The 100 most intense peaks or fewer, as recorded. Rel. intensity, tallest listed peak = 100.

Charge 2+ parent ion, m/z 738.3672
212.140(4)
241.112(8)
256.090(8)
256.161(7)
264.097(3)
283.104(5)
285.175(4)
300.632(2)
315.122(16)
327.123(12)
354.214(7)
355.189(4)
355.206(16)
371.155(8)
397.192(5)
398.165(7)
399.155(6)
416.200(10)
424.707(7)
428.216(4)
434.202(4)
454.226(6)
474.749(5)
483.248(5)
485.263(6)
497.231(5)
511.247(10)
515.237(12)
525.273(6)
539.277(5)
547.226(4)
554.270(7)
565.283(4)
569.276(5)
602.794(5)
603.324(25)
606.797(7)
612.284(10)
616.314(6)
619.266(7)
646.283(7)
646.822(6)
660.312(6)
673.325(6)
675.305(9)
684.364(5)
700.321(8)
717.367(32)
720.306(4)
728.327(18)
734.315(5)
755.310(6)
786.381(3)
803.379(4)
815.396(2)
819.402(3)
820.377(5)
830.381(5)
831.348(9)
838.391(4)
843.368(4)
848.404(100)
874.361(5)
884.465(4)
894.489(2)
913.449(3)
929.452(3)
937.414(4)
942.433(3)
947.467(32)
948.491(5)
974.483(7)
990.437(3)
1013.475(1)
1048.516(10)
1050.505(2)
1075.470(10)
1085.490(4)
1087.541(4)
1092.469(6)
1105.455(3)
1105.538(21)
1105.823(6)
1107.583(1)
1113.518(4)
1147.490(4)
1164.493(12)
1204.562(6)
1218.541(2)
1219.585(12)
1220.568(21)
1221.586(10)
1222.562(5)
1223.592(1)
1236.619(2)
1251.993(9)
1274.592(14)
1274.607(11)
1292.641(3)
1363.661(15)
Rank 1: LAADGTVMNTFAHK, 99%
Mods: none | Error: -2.7 ppm | Intensity explained: 41% | Backbone bonds with an ion: 8 of 13 | Stretches of unproven order: L1-A3, T10-F11, A12-K14
Peak assignments: 848.40 y7+, 717.37 y6+, 947.47 y8+, 603.32 y5+, 1105.54 y10+, 1220.57 y11+, 355.21 y3+, 1274.59 y12-NH3+, 511.25 b6-H2O+, 416.20 y7-NH3++, 1048.52 y9+, 424.71 y7++, 256.16 b3+, 673.33 y13-NH3++, 830.38 y7-H2O+, 428.22 b5+, 434.20 NTFA internal, 1087.54 y10-H2O+, 929.45 y8-H2O+

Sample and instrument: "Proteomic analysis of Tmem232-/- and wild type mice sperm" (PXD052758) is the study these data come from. organism=Mus musculus. Digested with trypsin. Analysis was carried out on timsTOF Pro. Charge deconvolution was applied to those fragments whose charge was readable.